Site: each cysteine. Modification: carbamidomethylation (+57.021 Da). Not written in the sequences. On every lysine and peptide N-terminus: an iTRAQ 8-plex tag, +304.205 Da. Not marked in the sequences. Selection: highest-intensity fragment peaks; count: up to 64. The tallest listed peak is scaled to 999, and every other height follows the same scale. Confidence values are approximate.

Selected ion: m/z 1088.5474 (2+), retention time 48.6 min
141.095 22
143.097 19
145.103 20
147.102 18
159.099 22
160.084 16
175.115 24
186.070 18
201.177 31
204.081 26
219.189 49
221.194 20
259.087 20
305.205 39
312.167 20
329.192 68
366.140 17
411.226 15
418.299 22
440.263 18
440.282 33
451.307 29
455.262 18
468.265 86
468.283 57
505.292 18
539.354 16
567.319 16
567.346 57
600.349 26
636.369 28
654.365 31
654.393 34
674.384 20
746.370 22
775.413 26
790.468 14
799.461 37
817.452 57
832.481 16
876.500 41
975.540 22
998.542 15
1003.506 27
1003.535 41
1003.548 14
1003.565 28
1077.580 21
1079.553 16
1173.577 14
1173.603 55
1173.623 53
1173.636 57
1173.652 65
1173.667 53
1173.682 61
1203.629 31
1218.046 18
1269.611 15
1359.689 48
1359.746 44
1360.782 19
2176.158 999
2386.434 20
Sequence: YVSYWPAELYTAVPGR
Certainty: 0.99
Modified residues: only the fixed ones
Calculated mass: 2175.1307 Da
Intensity explained: 21%
Bonds covered: 8 of 15
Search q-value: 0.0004
Source protein: Mannosyl-oligosaccharide glucosidase (Ahy_B03g061827, A0A444ZS71)
Protein positions: 425-440
Peak annotations: 312.167 -> y3-NH3, 329.192 -> y3, 411.226 -> int PAEL, 440.282 -> a1, 468.283 -> b1, 539.354 -> a2, 567.346 -> b2, 600.349 -> y6, 636.369 -> b3-H2O, 654.365 -> b3, 746.370 -> y7-NH3, 817.452 -> b4, 876.500 -> y8, 1003.506 -> b5, 1079.553 -> precursor-H2O++, 1173.623 -> y11, 1359.689 -> y12

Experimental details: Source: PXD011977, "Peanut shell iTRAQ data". Organism: Arachis hypogaea. Sample conditions: run type: fraction series; material: shell; extract: high-pH reversed-phase peptide fraction; itraq channels: mixed treatment conditions. Peptides were generated by digestion with trypsin. MS instrument: TripleTOF 5600.